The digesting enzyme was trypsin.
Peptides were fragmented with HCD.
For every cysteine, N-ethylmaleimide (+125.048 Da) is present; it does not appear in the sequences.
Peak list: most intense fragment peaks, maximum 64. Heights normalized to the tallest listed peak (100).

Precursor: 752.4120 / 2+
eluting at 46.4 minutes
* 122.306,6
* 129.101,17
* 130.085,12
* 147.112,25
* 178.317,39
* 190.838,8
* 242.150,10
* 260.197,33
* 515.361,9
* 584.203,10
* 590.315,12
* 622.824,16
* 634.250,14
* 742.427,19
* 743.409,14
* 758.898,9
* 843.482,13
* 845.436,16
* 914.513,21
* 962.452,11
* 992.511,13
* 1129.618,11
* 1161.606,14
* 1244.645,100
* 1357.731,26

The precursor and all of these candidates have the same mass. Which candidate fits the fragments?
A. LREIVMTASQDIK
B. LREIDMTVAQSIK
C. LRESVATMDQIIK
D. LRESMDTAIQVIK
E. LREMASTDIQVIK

A. For the b and y ions, the match counts are 11 for A, 6 for B, 5 for C, 5 for D and 5 for E.

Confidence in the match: 99%
Peak labels:
147.112  y1
260.197  y2
590.315  y5
992.511  y9
742.427  b6
843.482  b7
914.513  b8
1129.618  b10
1244.645  b11
622.824  b11^2
1357.731  b12
129.101  y1-H2O
130.085  y1-NH3
743.409  p-H2O^2